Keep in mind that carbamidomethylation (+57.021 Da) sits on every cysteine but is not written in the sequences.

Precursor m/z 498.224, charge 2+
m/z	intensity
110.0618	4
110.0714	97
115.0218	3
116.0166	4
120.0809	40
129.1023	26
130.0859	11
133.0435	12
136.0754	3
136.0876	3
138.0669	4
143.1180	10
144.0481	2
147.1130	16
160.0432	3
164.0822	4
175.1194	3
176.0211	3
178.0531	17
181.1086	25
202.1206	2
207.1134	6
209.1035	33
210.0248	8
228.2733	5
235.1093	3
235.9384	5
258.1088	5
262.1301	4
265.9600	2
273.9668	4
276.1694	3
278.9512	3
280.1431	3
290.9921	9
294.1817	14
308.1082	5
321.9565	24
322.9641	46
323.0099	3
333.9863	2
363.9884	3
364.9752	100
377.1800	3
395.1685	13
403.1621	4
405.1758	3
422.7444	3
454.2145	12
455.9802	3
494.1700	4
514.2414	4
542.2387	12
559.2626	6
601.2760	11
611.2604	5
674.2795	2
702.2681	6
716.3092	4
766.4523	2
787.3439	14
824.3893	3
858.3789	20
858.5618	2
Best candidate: HAADFCFK (confidence 99%)
Molecular formula: C45H62N12O12S
Intensity explained: 55%
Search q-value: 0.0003
Precursor neutral mass: 994.433 Da
Fragment annotation: 147.1130 = y1, 294.1817 = y2, 454.2145 = y3, 601.2760 = y4, 716.3092 = y5, 787.3439 = y6, 858.3789 = y7, 209.1035 = b2, 280.1431 = b3, 395.1685 = b4, 542.2387 = b5, 702.2681 = b6, 129.1023 = y1-H2O, 130.0859 = y1-NH3, 276.1694 = y2-H2O, 262.1301 = b3-H2O, 181.1086 = a2, 514.2414 = a5, 258.1088 = int. AAD, 308.1082 = int. FC, 405.1758 = int. AADF, 494.1700 = int. ADFC, 110.0714 = Imm-H, 120.0809 = Imm-F, 133.0435 = Imm-C(cam)

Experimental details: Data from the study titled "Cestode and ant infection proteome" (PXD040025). Taxonomy: Temnothorax nylanderi. Protease: trypsin. For these measurements the instrument was Q Exactive HF and fragmentation was done by HCD.